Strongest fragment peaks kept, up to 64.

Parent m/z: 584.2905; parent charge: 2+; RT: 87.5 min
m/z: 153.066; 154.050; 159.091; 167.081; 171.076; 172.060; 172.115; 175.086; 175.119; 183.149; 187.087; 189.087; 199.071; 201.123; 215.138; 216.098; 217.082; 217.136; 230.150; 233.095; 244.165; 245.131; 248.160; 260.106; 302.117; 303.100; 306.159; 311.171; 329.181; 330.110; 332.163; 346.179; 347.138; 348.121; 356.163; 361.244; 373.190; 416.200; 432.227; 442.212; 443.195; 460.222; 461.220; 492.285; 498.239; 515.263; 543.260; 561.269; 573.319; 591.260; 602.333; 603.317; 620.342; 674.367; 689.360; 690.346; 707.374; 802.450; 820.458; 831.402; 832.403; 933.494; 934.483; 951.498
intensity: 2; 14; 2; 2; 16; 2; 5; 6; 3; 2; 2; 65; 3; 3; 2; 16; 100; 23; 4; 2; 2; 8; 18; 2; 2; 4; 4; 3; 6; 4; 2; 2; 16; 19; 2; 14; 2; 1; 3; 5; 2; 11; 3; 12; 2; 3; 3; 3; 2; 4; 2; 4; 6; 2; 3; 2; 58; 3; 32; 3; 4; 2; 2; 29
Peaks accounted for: y2 at 248.160 | y3 at 361.244 | y4 at 492.285 | y5 at 620.342 | y6 at 707.374 | y7 at 820.458 | y8 at 951.498 | b2 at 217.082 | b3 at 348.121 | y2-H2O at 230.150 | y5-H2O at 602.333 | y5-NH3 at 603.317 | y6-H2O at 689.360 | y6-NH3 at 690.346 | y7-H2O at 802.450 | y8-H2O at 933.494 | b2-H2O at 199.071 | b3-H2O at 330.110 | b4-H2O at 443.195 | a2 at 189.087 | LS internal at 201.123 | LT internal at 215.138 | SQ internal at 216.098 | ML-CO internal at 217.136 | ML internal at 245.131 | QM internal at 260.106 | LSQ-H2O internal at 311.171 | LSQ internal at 329.181 | MLS internal at 332.163 | MLT internal at 346.179 | SQM internal at 347.138 | QML internal at 373.190 | MLSQ internal at 460.222
Call: SEMLSQMLTK
Match probability: 99%
Chemical formula: C48H86N12O17S2 | Theoretical neutral mass: 1166.5675 Da | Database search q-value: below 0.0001 | Protein: Protein translocase subunit SecA 1 (secA1, Q5LWK0) | Location: 452-461 | Species: Ruegeria pomeroyi

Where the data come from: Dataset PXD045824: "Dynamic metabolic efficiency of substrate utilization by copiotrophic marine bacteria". The study's record names Alteromonas macleodii and Ruegeria pomeroyi DSS-3. Experimental condition: strain: DSS-3; material: cells; medium: acetate. Protein cleavage by trypsin. MS used: Orbitrap Fusion.